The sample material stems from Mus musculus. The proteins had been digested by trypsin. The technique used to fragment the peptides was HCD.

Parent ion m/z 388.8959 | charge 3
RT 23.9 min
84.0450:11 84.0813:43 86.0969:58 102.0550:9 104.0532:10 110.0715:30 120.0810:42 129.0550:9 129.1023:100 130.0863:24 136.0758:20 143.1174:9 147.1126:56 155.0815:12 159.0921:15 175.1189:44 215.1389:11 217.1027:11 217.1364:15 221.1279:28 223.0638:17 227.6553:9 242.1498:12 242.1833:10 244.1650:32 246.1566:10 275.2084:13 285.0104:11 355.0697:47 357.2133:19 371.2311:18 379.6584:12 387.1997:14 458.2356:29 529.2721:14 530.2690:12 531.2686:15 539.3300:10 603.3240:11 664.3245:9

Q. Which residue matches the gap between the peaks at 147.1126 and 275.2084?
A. The residue mass of lysine (K) is 128.0950, which matches the gap of 128.0958.

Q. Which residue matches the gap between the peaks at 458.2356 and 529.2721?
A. Gap 71.0365: alanine (A), residue mass 71.0371.

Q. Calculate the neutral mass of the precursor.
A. 1163.666 Da, which is the difference m/z − 1.00728 multiplied by 3.

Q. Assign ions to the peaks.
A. 84.0450 is imm. E-H2O | 84.0813 is imm. K-NH3 | 86.0969 is imm. L/I | 102.0550 is imm. E | 120.0810 is imm. F | 129.1023 is y1-H2O+ | 130.0863 is y1-NH3+ | 147.1126 is y1+ | 275.2084 is y2+ | 387.1997 is b3+ | 458.2356 is b4+ | 529.2721 is b5+

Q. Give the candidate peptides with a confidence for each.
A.
1) RETAATFLKK 99%